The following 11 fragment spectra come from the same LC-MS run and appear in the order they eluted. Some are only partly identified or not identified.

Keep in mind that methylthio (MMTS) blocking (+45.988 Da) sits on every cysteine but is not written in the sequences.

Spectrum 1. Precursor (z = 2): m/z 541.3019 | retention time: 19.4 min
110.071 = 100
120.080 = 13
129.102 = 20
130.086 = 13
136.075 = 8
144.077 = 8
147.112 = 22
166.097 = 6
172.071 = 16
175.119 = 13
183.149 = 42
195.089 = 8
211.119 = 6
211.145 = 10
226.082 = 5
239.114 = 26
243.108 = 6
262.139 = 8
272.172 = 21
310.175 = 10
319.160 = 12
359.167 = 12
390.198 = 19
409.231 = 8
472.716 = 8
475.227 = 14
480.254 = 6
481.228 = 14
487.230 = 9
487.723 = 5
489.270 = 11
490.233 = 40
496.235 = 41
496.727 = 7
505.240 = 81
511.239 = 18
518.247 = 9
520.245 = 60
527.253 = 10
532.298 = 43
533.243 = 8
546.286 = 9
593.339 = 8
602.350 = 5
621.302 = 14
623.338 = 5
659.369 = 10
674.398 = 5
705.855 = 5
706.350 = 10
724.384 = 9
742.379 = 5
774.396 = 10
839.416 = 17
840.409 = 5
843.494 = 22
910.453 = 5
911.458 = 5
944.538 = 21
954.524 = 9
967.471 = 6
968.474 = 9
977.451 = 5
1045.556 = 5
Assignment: HTLQLVAGDK 99%
Identified fragments:
- immonium H, 110.071
- y1-H2O+, 129.102
- y1-NH3+, 130.086
- y1+, 147.112
- a2+, 211.119
- b2+, 239.114
- y2+, 262.139
- y3+, 319.160
- y4+, 390.198
- b4+, 480.254
- y5+, 489.270
- precursor-H2O++, 532.298
- b5+, 593.339
- y6+, 602.350
- b6-H2O+, 674.398
- y8+, 843.494
- y9+, 944.538

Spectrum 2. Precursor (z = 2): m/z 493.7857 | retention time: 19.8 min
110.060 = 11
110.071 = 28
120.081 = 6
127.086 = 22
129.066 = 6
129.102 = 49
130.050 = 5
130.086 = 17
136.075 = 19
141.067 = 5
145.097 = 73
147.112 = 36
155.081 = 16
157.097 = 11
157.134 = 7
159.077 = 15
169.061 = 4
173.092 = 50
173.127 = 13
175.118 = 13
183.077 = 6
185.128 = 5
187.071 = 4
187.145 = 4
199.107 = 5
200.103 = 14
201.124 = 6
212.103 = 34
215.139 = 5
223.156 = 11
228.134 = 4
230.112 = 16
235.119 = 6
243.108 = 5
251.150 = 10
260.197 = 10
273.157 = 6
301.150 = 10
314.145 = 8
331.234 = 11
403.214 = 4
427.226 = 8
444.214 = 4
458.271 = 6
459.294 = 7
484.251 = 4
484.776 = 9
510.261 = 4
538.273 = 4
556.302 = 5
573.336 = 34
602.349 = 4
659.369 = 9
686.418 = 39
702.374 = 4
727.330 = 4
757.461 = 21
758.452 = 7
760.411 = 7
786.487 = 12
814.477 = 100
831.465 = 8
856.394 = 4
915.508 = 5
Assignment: ATGALNQALK 99%
Identified fragments:
- internal-GA, 129.066
- y1-H2O+, 129.102
- y1-NH3+, 130.086
- internal-TG-H2O, 141.067
- a2+, 145.097
- y1+, 147.112
- b2-H2O+, 155.081
- internal-AL-CO, 157.134
- internal-TG, 159.077
- b2+, 173.092
- internal-AL, 185.128
- internal-QA, 200.103
- b3-H2O+, 212.103
- internal-LN, 228.134
- b3+, 230.112
- internal-NQ, 243.108
- y2+, 260.197
- a4+, 273.157
- b4+, 301.150
- internal-NQA, 314.145
- y3+, 331.234
- internal-ALNQ, 427.226
- y9++, 458.271
- y4+, 459.294
- precursor-H2O++, 484.776
- b6-H2O+, 510.261
- y5-NH3+, 556.302
- y5+, 573.336
- y6+, 686.418
- y7+, 757.461
- y8+, 814.477

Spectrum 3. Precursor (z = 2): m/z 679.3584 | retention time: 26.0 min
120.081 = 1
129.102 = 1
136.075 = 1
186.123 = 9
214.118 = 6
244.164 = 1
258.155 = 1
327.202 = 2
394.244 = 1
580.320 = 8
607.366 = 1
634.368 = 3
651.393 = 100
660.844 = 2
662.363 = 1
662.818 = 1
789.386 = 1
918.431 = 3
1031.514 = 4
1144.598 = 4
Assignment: NVILEQSWGSPK 90%
Identified fragments:
- y1-H2O+, 129.102
- a2+, 186.123
- b2+, 214.118
- y2+, 244.164
- b3+, 327.202
- y7+, 789.386
- y8+, 918.431
- y9+, 1031.514
- y10+, 1144.598

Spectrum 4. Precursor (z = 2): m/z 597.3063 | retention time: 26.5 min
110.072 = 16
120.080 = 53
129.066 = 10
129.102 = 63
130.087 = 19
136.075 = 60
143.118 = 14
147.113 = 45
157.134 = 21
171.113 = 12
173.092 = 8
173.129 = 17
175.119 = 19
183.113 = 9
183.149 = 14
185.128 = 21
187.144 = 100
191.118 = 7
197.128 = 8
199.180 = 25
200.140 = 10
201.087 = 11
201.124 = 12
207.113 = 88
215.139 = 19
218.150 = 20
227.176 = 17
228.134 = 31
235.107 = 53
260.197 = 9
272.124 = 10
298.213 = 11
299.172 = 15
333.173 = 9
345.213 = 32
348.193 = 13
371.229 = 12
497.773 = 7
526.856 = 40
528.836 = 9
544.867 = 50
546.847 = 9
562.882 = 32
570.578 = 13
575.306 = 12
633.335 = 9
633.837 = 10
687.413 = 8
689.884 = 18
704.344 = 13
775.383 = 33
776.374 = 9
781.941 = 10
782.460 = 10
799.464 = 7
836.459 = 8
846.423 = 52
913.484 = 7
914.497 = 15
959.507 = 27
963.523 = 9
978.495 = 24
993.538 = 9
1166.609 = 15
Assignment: SFIAAEIEDAK 99%
Identified fragments:
- immonium F, 120.080
- y1-H2O+, 129.102
- y1-NH3+, 130.087
- y1+, 147.113
- y2-H2O+, 200.140
- y2-NH3+, 201.124
- a2+, 207.113
- y2+, 218.150
- b2+, 235.107
- internal-AAE, 272.124
- y3+, 333.173
- b3+, 348.193
- y5+, 575.306
- y6+, 704.344
- y7+, 775.383
- y8+, 846.423
- y9+, 959.507

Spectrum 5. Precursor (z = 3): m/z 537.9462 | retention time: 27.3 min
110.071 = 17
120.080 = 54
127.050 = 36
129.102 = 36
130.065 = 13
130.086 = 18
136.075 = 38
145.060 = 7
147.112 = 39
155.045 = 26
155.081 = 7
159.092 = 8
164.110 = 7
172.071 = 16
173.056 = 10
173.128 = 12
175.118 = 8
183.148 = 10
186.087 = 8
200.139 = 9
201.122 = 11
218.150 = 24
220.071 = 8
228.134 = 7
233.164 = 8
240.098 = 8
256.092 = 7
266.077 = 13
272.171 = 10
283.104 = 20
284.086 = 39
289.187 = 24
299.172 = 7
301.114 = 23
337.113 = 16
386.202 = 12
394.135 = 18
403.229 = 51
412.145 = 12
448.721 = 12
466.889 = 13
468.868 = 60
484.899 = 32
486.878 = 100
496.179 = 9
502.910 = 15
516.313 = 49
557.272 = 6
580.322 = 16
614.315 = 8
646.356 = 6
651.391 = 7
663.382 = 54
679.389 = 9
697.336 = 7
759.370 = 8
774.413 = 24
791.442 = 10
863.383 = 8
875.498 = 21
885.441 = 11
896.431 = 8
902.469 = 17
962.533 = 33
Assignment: DGVLFALHDNNLQR 90%
Identified fragments:
- immonium H, 110.071
- immonium F, 120.080
- a2+, 145.060
- b2-H2O+, 155.045
- b2+, 173.056
- y1+, 175.118
- y7++, 448.721
- y10++, 614.315
- y6+, 759.370
- y7+, 896.431

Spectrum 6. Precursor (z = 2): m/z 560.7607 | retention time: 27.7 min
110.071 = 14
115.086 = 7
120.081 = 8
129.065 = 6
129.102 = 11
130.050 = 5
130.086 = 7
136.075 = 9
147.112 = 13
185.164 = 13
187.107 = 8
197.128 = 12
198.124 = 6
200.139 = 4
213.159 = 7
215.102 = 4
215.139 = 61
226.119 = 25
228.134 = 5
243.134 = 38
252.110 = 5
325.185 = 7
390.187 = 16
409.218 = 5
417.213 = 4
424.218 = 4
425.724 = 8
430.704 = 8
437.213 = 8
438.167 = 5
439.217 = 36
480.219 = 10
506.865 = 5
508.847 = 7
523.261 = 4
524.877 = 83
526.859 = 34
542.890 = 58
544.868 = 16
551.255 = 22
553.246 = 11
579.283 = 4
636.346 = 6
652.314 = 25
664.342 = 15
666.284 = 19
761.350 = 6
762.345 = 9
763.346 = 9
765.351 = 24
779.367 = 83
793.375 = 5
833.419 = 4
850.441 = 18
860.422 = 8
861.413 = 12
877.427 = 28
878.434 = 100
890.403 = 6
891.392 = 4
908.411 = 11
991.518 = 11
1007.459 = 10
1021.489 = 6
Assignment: IGLCAYSGYK 60%
Identified fragments:
- y1-H2O+, 129.102
- y1-NH3+, 130.086
- immonium Y, 136.075
- y1+, 147.112

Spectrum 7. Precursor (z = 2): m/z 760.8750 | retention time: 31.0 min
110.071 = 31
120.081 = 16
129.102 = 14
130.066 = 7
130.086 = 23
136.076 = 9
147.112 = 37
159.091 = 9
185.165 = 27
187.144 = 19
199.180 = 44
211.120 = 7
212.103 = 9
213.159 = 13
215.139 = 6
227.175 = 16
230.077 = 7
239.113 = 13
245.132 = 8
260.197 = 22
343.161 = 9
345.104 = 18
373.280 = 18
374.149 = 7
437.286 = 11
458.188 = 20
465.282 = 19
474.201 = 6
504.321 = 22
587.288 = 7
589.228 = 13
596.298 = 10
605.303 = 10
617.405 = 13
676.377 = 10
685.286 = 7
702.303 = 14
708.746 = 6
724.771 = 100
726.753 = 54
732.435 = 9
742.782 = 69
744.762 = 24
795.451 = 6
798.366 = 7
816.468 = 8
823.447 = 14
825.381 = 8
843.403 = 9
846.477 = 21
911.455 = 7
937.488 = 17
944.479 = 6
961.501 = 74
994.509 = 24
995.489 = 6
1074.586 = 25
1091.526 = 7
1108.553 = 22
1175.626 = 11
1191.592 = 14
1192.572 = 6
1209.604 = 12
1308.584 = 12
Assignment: LVSSSGFGDALISHM 60%
Identified fragments:
- immonium H, 110.071
- immonium F, 120.081
- a2+, 185.165
- b2+, 213.159
- y3+, 374.149
- y8-H2O+, 825.381
- y8+, 843.403
- y13+, 1308.584
Another precursor seems to contribute: IITHPNFNGNTLDNDIMLIK, 3+, precursor 761.73. Ions: y1+ 147.112, b2+ 227.175, y2+ 260.197, y3+ 373.280, b4+ 465.282, y4+ 504.321, y5+ 617.405, b6+ 676.377, y6+ 732.435, b7+ 823.447, y7+ 846.477, b8+ 937.488, y8+ 961.501, b9+ 994.509, y9+ 1074.586, b10+ 1108.553, b11+ 1209.604

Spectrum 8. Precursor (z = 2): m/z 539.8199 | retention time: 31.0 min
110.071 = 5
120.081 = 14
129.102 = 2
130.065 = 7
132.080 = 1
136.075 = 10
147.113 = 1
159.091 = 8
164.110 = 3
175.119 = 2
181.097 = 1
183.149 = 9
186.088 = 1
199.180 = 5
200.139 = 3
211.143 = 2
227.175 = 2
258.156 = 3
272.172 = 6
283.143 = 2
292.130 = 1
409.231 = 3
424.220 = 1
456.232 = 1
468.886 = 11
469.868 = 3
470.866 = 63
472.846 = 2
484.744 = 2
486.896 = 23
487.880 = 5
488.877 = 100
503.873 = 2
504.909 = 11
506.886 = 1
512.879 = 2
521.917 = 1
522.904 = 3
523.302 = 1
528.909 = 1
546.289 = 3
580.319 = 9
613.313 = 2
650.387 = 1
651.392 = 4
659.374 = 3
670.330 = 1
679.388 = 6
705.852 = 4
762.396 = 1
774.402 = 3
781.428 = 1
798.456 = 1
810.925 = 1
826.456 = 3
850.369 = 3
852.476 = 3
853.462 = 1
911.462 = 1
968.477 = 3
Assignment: LLAMLLNYK 90%
Identified fragments:
- y1-H2O+, 129.102
- immonium Y, 136.075
- y1+, 147.113
- a2+, 199.180
- b2+, 227.175
- y3+, 424.220
- y5+, 650.387
- y6+, 781.428

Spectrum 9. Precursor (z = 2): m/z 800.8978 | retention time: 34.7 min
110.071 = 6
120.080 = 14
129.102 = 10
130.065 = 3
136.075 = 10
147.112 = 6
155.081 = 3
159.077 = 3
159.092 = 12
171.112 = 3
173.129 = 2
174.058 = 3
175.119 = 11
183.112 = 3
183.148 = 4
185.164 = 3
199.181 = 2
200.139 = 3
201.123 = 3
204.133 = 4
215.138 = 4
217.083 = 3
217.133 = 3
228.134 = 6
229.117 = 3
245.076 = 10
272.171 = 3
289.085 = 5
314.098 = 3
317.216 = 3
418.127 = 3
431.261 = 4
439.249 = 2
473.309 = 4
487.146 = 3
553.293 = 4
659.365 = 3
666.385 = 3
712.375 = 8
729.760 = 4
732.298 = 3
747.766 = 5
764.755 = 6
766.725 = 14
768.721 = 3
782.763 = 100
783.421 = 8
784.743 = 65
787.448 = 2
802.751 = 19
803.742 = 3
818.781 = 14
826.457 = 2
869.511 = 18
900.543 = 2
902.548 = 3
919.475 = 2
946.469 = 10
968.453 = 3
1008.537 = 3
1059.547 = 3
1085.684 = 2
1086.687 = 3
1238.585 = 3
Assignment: [Acetyl]-MDESNIPIDINIGK 90%
Identified fragments:
- y1-H2O+, 129.102
- y1+, 147.112
- b1+, 174.058
- y2+, 204.133
- b2+, 289.085
- y3+, 317.216
- b3+, 418.127
- y4+, 431.261
- b4-H2O+, 487.146
- y6+, 659.365
- y8+, 869.511

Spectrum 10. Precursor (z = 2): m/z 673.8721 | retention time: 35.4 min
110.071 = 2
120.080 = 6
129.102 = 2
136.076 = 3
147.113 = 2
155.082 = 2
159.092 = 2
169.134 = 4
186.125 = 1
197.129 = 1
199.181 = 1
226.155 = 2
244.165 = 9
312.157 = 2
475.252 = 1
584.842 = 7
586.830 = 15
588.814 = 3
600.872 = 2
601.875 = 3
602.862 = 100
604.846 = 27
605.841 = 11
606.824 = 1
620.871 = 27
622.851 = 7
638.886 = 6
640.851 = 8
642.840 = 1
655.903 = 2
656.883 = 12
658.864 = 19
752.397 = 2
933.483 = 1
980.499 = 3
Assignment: LGPVDLFVFDPK 90%
Identified fragments:
- immonium F, 120.080
- y1-H2O+, 129.102
- y1+, 147.113
- y2-H2O+, 226.155
- y2+, 244.165
- y10++, 588.814
- y6+, 752.397
- y8+, 980.499

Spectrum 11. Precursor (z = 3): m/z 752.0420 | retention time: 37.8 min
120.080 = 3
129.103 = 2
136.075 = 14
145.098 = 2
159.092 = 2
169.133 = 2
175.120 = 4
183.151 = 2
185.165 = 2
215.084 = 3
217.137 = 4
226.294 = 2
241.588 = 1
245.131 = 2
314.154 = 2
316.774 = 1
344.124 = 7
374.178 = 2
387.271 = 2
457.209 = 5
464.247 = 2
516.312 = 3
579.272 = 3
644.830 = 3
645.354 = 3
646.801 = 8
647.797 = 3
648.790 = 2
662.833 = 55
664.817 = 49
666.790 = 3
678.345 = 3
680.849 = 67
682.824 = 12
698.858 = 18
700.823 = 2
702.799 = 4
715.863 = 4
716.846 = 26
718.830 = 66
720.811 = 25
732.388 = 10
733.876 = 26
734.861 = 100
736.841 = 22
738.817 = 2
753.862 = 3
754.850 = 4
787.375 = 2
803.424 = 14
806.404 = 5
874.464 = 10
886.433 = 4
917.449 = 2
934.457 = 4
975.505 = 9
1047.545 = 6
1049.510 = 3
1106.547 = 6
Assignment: LMENGIEVYVMTAASEELVR 90%
Identified fragments:
- immonium Y, 136.075
- y1+, 175.120
- a2+, 217.137
- b2+, 245.131
- b3+, 374.178
- y3+, 387.271
- y4+, 516.312
- y5+, 645.354
- y6+, 732.388
- b7+, 787.375
- y7+, 803.424
- y8+, 874.464
- b8+, 886.433
- y9+, 975.505
- b9+, 1049.510
- y10+, 1106.547

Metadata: The peptides come from proteins digested with trypsin. Which instrument and fragmentation? Orbitrap Exploris 480 and HCD.